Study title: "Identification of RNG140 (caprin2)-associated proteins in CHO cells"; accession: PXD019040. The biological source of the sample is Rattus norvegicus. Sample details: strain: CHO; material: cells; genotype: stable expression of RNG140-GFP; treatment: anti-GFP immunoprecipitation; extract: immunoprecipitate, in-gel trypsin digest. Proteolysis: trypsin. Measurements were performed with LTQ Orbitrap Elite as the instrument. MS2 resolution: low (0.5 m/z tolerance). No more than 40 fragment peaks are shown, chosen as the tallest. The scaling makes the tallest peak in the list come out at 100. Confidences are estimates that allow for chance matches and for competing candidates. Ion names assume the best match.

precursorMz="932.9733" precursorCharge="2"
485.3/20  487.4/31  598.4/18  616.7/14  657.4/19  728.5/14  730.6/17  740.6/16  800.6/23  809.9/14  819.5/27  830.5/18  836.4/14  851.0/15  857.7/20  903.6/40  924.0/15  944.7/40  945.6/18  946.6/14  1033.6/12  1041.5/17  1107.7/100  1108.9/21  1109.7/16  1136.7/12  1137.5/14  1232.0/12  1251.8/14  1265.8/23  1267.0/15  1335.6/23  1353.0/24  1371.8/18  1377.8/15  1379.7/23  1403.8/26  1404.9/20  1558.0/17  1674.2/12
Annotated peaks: 487.4 [y4]; 728.5 [y6]; 857.7 [y7]; 944.7 [y8]; 1107.7 [y9]; 1265.8 [y11]; 657.4 [b8]; 1137.5 [b12]; 598.4 [y5-NH3]; 903.6 [b10-H2O]; 924.0 [prec-H2O 2+]; 945.6 [y8 iso1]; 1108.9 [y9 iso1]; 1267.0 [y11 iso1]
Rank 1: GLPSASSGTYSQ(deam)LQLQAR - tentative, 45% / GLPSASSGTYSQLQ(deam)LQAR - doubtful, 25% / GLPSASSGTYSQLQLQ(deam)AR - doubtful, 15%
Too few site-determining ions to place the modification firmly.
Species: Rattus norvegicus